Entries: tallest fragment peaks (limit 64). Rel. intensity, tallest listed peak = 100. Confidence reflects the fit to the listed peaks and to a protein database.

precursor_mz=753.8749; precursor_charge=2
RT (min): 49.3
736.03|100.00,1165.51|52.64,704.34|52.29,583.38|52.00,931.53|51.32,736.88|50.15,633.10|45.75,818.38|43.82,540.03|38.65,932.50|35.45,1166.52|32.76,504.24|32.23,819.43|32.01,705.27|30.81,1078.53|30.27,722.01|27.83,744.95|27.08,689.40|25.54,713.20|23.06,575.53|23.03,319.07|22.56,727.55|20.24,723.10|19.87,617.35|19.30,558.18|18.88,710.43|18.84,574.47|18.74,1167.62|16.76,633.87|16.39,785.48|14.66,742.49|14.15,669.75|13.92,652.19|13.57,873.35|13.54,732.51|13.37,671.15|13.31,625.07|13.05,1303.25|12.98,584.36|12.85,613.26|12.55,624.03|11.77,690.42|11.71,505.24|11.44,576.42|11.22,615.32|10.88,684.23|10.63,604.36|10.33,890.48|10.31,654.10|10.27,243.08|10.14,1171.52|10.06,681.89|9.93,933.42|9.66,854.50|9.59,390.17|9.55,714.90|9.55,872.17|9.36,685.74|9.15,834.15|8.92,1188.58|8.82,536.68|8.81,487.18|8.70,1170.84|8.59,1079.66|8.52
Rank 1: ELVSM(+15.99)LNSLNADGK, 0.99
Mods: oxidation on M5 | Observed mass: 1505.735 Da | Order not shown by the fragments: E1-L2, D12-K14
Ion assignments: y3 at 319.07; y4 at 390.17; y5 at 504.24; y6 at 617.35; y7 at 704.34; y8 at 818.38; y9 at 931.53; y10 at 1078.53; y10(2+) at 540.03; y11 at 1165.51; y11(2+) at 583.38; y12(2+) at 633.10; b2 at 243.08; b6 at 689.40; b8 at 890.48; b11 at 1188.58; y5-NH3 at 487.18; b5-H2O at 558.18; b7-H2O at 785.48; b8-NH3 at 873.35; b11-NH3 at 1171.52; precursor-H2O(2+) at 744.95; y5 13C at 505.24; b6 13C at 690.42; y7 13C at 705.27; y9 13C at 932.50; y10 13C at 1079.66; y11 13C at 1166.52

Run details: For digestion, trypsin was used. The mass spectrometer used was LTQ Orbitrap Velos, with CID as the fragmentation method. Expect fragment mass errors of up to 0.5 m/z.